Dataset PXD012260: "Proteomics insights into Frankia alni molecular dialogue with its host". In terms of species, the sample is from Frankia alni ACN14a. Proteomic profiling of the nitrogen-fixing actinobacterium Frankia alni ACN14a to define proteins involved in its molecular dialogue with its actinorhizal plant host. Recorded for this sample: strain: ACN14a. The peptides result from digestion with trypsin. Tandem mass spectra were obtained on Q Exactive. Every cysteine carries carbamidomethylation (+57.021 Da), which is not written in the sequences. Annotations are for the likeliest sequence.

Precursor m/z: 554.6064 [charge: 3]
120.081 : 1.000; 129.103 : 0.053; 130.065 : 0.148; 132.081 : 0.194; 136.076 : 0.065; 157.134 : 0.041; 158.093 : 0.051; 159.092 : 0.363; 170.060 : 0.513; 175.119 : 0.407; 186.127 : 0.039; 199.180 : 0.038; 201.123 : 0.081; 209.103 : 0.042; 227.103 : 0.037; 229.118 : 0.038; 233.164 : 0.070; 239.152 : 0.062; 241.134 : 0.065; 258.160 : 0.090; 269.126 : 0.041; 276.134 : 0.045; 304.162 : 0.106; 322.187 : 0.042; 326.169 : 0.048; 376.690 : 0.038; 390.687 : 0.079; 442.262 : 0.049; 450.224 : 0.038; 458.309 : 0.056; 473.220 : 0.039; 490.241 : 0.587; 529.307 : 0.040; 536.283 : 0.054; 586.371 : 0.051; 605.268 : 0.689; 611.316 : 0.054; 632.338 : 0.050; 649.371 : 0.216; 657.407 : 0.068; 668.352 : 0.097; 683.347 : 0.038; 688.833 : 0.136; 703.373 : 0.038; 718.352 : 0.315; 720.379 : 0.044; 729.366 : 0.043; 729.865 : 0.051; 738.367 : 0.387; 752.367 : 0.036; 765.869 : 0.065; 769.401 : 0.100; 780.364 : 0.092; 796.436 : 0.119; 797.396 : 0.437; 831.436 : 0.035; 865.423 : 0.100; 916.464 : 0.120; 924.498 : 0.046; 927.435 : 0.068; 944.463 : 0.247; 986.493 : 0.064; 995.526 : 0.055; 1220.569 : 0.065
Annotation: 175.119 -> y1, 304.162 -> y2, 490.241 -> y3, 605.268 -> y4, 718.352 -> y5, 865.423 -> y6, 1220.569 -> y9, 688.833 -> y10++, 738.367 -> y11++, 668.352 -> b5, 797.396 -> b6, 944.463 -> b7, 158.093 -> y1-NH3, 473.220 -> y3-NH3, 729.366 -> y11-H2O++, 326.169 -> b5-NH3++, 780.364 -> b6-NH3, 390.687 -> b6-NH3++, 927.435 -> b7-NH3, 258.160 -> a2, 769.401 -> a6, 916.464 -> a7, 201.123 -> int LD-CO, 227.103 -> int PE, 229.118 -> int LD, 120.081 -> Imm-F, 159.092 -> Imm-W, 729.865 -> y11-H2O++ M+1
Rank 1: WVRPEEFLDWER
ID confidence: 0.99
Elemental formula: C78H108N20O21 | Monoisotopic mass: 1660.7998 Da | Mass error: -1.5 ppm | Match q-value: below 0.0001 | Taxon: Frankia alni | Neutral mass: 1660.797 Da